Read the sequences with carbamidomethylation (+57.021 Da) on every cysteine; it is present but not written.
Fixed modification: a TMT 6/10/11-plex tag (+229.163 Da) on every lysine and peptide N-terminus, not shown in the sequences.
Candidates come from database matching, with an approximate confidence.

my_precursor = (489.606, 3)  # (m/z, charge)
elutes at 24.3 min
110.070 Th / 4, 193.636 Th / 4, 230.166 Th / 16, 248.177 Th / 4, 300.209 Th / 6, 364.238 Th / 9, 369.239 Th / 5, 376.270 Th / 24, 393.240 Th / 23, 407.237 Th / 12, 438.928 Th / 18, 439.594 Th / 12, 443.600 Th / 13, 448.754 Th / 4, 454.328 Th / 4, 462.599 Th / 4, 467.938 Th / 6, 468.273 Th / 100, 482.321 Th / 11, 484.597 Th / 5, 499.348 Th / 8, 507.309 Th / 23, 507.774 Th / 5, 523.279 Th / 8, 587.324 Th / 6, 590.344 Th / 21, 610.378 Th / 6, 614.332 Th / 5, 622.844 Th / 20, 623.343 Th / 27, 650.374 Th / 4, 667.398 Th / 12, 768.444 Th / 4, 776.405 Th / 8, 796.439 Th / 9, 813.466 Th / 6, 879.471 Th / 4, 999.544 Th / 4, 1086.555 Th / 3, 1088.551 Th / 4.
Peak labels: 376.270 y1; 507.309 y2; 193.636 b1++; 499.348 b2; 813.466 b5; 407.237 b5++; 590.344 y3-CH4SO; 776.405 y5-CH4SO; 482.321 b2-NH3; 610.378 b3-NH3; 667.398 b4-NH3; 796.439 b5-NH3; 468.273 prec-CH4SO+++; 230.166 intact tag
Candidates: {"RLQGEM[+15.9949]MK": "98%"}
Mods: oxidation on M6 | Calculated mass: 1465.8151 Da | Bonds covered: 5 of 7 | Protein: Vesicle-associated membrane protein-associated protein A (Vapa, Q9WV55) | Location: 181-188

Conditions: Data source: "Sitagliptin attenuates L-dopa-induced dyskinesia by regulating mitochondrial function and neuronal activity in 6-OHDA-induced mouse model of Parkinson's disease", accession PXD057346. Material from Mus musculus was analysed. Sample conditions: run type: fraction series; material: striatum; mixed conditions: vehicle + L-dopa and sitagliptin + L-dopa; fraction: fraction 01. Proteolytic enzyme: trypsin. Fragment spectra were generated by HCD and measured on Orbitrap Exploris 240.